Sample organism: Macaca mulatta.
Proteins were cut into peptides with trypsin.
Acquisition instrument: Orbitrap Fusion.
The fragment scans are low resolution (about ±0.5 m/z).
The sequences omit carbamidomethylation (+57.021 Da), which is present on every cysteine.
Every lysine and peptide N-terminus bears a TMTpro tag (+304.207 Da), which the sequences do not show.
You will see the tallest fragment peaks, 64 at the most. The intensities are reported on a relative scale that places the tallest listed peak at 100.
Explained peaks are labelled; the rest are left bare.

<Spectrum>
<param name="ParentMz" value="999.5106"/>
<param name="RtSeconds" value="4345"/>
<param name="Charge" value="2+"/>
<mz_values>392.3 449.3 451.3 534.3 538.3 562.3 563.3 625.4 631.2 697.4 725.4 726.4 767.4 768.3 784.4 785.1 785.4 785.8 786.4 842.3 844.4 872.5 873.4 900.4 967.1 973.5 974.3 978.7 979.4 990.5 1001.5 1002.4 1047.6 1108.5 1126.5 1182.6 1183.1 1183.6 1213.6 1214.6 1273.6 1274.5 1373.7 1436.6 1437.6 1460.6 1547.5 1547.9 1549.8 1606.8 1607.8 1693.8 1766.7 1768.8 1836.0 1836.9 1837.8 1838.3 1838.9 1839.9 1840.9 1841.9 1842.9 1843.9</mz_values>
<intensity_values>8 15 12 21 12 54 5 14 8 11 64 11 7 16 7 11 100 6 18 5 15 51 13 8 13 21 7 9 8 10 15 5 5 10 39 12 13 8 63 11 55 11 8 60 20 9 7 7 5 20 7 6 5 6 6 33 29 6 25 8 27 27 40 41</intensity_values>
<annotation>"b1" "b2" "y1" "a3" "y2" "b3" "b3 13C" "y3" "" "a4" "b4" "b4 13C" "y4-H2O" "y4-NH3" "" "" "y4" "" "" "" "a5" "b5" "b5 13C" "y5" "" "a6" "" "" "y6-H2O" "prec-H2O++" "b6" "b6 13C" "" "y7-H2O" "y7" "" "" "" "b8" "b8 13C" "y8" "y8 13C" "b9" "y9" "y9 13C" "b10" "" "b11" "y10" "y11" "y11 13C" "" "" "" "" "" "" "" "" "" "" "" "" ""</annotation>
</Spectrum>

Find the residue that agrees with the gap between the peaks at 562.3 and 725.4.
With a residue mass of 163.1, tyrosine (Y) matches the gap of 163.1.

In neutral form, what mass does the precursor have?
Taking the proton mass 1.00728 off the m/z and then multiplying by 2 gives 1997.007 Da.

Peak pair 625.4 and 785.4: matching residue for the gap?
Observed difference: 160.0. Matching residue: cysteine (C) with carbamidomethylation. Residue mass: 160.0.

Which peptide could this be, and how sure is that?
SGIYFEPDCSSK
Reliability: near certain, 99%

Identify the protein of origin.
Cathepsin V (CTSV, F6U683), residues 262 to 273 (not unique: other genes encoding it, 2).

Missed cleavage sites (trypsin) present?
Missed cleavages: none.

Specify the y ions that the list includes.
y1, y2, y3, y4, y5, y7, y8, y9, y10 and y11.

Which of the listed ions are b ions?
b1, b2, b3, b4, b5, b6, b8, b9, b10 and b11.